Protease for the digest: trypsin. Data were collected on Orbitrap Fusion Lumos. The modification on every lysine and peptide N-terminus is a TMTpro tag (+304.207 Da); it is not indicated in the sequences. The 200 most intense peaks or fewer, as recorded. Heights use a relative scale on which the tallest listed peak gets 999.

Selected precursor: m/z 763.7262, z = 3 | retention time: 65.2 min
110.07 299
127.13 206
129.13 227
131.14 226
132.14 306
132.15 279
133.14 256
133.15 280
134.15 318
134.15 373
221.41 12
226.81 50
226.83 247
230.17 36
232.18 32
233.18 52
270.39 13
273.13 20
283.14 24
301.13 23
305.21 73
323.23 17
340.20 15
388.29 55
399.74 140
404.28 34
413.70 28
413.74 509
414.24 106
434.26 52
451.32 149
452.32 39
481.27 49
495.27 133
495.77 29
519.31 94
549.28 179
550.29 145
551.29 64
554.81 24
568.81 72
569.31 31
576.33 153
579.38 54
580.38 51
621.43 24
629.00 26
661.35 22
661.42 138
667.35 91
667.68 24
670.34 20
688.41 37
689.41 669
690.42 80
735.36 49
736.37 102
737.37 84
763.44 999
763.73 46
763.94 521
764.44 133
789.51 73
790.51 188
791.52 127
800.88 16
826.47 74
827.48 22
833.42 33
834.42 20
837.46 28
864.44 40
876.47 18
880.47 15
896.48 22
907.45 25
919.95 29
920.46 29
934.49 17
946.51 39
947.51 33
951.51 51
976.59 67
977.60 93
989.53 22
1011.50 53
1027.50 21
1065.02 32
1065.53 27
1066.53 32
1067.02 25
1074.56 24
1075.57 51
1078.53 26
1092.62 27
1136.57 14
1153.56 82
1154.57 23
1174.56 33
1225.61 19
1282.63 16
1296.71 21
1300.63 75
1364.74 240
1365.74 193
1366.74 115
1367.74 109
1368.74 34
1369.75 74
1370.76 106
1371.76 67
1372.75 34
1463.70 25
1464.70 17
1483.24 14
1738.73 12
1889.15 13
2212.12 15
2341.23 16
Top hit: VDGLHYFSDNKDVDG (confidence 99%)
Modifications: only the fixed ones | Intensity explained: 48% | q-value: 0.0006 | Neutral mass: 2288.157 Da | Termini: one end was not made by the enzyme
Interpreted peaks: 110.07 imm. H | 127.13 tag reporter | 129.13 tag reporter | 131.14 tag reporter | 132.14 tag reporter | 132.15 tag reporter | 133.14 tag reporter | 133.15 tag reporter | 134.15 tag reporter | 134.15 tag reporter | 273.13 HY-CO internal | 301.13 HY internal | 305.21 whole tag | 404.28 b1 | 413.74 b5^2 | 414.24 b5^2 iso1 | 495.27 b6^2 | 495.77 b6^2 iso1 | 519.31 b2 | 568.81 b7^2 | 569.31 b7^2 iso1 | 576.33 b3 | 661.42 a4 | 689.41 b4 | 690.42 b4 iso1 | 763.73 parent^3 | 800.88 y11^2 | 826.47 b5 | 827.48 b5 iso1 | 837.46 y5 | 934.49 y6-NH3 | 951.51 y6 | 989.53 b6 | 1066.53 y7 | 1153.56 y8 | 1154.57 y8 iso1 | 1282.63 y9-H2O | 1300.63 y9 | 1463.70 y10 | 1464.70 y10 iso1